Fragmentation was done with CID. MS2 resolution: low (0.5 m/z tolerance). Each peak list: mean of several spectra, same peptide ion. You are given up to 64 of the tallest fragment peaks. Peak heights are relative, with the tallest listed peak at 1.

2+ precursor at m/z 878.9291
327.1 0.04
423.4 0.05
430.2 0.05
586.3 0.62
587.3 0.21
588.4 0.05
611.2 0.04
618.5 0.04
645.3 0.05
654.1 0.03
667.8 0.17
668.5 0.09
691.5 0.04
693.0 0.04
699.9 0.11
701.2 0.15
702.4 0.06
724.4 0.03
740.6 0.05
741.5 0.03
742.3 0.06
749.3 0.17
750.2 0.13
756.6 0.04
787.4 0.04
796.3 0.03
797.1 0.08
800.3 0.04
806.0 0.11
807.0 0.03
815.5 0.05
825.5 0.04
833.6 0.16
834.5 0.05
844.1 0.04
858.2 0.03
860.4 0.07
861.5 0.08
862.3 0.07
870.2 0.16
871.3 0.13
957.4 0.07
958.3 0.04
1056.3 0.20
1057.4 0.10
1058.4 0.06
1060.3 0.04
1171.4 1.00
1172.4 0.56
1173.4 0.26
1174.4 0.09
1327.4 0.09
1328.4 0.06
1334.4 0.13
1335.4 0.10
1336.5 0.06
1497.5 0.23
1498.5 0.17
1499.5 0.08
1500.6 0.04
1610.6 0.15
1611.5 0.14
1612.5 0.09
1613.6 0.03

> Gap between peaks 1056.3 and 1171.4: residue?
Measured gap 115.1 versus residue mass 115.0: a match to aspartate (D).

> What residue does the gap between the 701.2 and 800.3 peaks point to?
With a residue mass of 99.1, valine (V) matches the gap of 99.1.

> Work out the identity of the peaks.
y5 = 701.2, y6 +V = 800.3, y7 +A = 871.3, y11 = 1327.4, y12 2+ +R = 742.3, b3 +LC(+57.02)R = 430.2, b8 = 957.4, b9 +V = 1056.3, b10 +D = 1171.4, b11 +Y = 1334.4, b11 2+ = 667.8, b12 +Y = 1497.5, b12 2+ = 749.3, b13 +I = 1610.6, b13 2+ = 806.0, a7 = 858.2, y4 or b10 2+ = 586.3, b8 isotope = 958.3, b9 isotope = 1057.4, b10 isotope = 1172.4, y11 isotope = 1328.4, b11 isotope = 1335.4, b12 isotope = 1498.5, b13 isotope = 1611.5

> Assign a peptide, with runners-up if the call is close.
LC(+57.02)RPC(+57.02)QAAVDYYIK - 0.99

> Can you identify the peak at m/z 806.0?
The identity of the m/z 806.0 peak is b13 2+: the first 13 residues (LCRPCQAAVDYYI), charge 2+.

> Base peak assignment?
The ion b10 gives the peak at m/z 1171.4; it corresponds to the first 10 residues (LCRPCQAAVD), charge 1+.